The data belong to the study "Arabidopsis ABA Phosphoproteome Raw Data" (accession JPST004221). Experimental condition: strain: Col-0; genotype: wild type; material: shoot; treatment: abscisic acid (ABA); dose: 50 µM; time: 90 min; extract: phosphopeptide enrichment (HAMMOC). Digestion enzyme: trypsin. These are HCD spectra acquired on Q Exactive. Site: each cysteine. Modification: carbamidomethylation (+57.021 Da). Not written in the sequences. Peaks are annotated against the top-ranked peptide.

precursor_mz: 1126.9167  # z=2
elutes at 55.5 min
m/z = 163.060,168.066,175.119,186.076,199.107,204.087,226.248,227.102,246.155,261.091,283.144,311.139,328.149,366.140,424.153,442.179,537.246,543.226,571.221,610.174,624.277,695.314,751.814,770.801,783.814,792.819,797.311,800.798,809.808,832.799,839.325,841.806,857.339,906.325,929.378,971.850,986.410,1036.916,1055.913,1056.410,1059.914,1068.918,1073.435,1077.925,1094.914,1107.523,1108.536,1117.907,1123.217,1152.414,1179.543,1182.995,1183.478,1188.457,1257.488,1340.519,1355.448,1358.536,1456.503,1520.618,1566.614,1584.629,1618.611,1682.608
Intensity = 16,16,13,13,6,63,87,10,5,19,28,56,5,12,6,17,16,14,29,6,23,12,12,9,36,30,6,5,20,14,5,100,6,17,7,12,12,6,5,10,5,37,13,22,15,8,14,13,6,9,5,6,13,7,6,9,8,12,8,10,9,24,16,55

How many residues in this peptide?
20 residues.

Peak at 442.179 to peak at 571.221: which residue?
The spacing comes out at 129.042. That corresponds to glutamate (E), residue mass 129.043.

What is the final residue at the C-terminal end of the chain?
The residue is arginine (R).

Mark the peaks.
175.119 [y1 +R]; 246.155 [y2 +A]; 537.246 [y5 +GSM[+15.9949]]; 624.277 [y6 +S]; 695.314 [y7 +A]; 929.378 [y9 +SM[+15.9949]]; 986.410 [y10 +G]; 1073.435 [y11 +S]; 1188.457 [y12 +D]; 1355.448 [y13 +S[+79.9663]]; 1456.503 [y14 +T]; 1682.608 [y16 +PE]; 841.806 [y16++]; 906.325 [y17++ +E]; 971.850 [y18++ +M]; 311.139 [b2 +FY]; 442.179 [b3 +M]; 571.221 [b4 +E]; 797.311 [b6 +PE]; 1056.410 [y11-NH3]; 1257.488 [y13-H3PO4]; 1358.536 [y14-H3PO4]; 1584.629 [y16-H3PO4]; 792.819 [y16-H3PO4++]; 809.808 [y16-CH4SO++]; 832.799 [y16-H2O++]; 857.339 [y17-H3PO4++]; 1618.611 [b15-H3PO4]; 283.144 [a2]; 543.226 [a4]; 1077.925 [precursor-H3PO4++]; 1094.914 [precursor-CH4SO++]; 1117.907 [precursor-H2O++]; 199.107 [int(EP-CO)]; 227.102 [int(EP)]; 261.091 [int(ME)]; 328.149 [int(PET)]; 424.153 [int(YME)]; 610.174 [int(PETS[+79.9663]D)]

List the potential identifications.
1) FYMEPETS[+79.9663]DSGSM[+15.9949]ASGSM[+15.9949]AR - 95%

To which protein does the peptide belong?
Protein argonaute 1 (AGO1, O04379), residues 994 to 1013 (other genes whose proteins hold it: 2).

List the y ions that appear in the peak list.
y1, y2, y5, y6, y7, y9, y10, y11, y12, y13, y14, y16, y17 and y18.

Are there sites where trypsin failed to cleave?
None were missed.